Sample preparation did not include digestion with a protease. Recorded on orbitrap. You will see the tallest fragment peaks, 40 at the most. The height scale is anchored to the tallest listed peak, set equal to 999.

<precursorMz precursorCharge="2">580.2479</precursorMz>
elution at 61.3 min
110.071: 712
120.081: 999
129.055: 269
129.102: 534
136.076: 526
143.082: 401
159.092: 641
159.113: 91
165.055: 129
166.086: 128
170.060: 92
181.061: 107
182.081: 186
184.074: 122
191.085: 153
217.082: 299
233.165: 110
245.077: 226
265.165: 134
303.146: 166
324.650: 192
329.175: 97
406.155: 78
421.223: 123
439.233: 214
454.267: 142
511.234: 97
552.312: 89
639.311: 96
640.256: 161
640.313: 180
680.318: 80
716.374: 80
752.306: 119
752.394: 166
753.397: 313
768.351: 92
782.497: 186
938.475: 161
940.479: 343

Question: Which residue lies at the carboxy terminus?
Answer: Phenylalanine, written F.

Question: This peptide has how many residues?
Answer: Peptide length = 9 residues.

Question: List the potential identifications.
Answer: DEFKSFCHF - 0.99

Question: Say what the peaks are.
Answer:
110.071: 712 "immonium H"
120.081: 999 "immonium F"
129.055: 269 "?"
129.102: 534 "?"
136.076: 526 "?"
143.082: 401 "?"
159.092: 641 "?"
159.113: 91 "?"
165.055: 129 "?"
166.086: 128 "y1"
170.060: 92 "?"
181.061: 107 "?"
182.081: 186 "?"
184.074: 122 "?"
191.085: 153 "?"
217.082: 299 "a2"
233.165: 110 "?"
245.077: 226 "b2"
265.165: 134 "?"
303.146: 166 "y2"
324.650: 192 "?"
329.175: 97 "?"
406.155: 78 "y3"
421.223: 123 "?"
439.233: 214 "?"
454.267: 142 "?"
511.234: 97 "?"
552.312: 89 "?"
639.311: 96 "?"
640.256: 161 "y5"
640.313: 180 "?"
680.318: 80 "?"
716.374: 80 "?"
752.306: 119 "?"
752.394: 166 "?"
753.397: 313 "?"
768.351: 92 "y6"
782.497: 186 "?"
938.475: 161 "?"
940.479: 343 "?"

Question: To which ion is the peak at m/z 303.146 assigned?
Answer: The signal at m/z 303.146 corresponds to y2, namely the last 2 residues (HF), charge 1+.

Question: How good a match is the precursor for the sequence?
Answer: Theoretical m/z = 580.2475, thus error = +0.7 ppm.

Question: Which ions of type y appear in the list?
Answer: y1, y2, y3, y5 and y6.